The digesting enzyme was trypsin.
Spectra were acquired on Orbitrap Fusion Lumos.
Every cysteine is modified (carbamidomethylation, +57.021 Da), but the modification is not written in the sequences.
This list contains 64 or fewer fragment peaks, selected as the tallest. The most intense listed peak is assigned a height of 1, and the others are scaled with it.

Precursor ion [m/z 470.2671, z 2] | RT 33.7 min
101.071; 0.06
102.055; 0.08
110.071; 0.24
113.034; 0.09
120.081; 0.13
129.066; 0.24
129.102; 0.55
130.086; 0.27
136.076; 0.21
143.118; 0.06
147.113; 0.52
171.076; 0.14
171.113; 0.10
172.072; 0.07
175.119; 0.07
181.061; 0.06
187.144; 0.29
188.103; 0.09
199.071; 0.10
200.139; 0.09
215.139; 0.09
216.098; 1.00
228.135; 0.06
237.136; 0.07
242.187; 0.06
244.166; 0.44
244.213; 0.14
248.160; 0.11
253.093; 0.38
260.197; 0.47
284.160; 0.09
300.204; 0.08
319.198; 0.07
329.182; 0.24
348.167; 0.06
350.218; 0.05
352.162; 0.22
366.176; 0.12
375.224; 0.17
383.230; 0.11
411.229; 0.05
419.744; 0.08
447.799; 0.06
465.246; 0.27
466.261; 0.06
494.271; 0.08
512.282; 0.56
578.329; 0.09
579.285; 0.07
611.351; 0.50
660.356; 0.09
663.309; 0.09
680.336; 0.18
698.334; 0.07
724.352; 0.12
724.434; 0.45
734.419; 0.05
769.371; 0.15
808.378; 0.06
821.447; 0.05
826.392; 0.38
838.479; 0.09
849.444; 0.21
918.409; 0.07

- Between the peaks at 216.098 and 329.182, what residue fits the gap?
  For a gap of 113.084, the match is leucine or isoleucine (L/I), with residue mass 113.084.

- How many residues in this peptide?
  8 residues long.

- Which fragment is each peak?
    110.071 imm H
  129.102 y1-H2O
  130.086 y1-NH3
  147.113 y1
  188.103 a2
  199.071 b2-NH3
  200.139 int(NL-CO)
  216.098 b2
  228.135 int(NL)
  237.136 int(VH)
  242.187 y2-H2O
  253.093 int(HD)
  260.197 y2
  329.182 b3
  350.218 int(LVH)
  352.162 int(VHD)
  366.176 int(HDL)
  375.224 y3
  419.744 y7²⁺
  465.246 int(LVHD)
  494.271 y4-H2O
  512.282 y4
  611.351 y5
  663.309 b6-NH3
  680.336 b6
  724.434 y6
  821.447 y7-NH3
  838.479 y7

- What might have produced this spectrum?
  TNLVHDLK, probability 99%

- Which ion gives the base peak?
  You are looking at b2 at m/z 216.098, which corresponds to the first 2 residues (TN), charge 1+.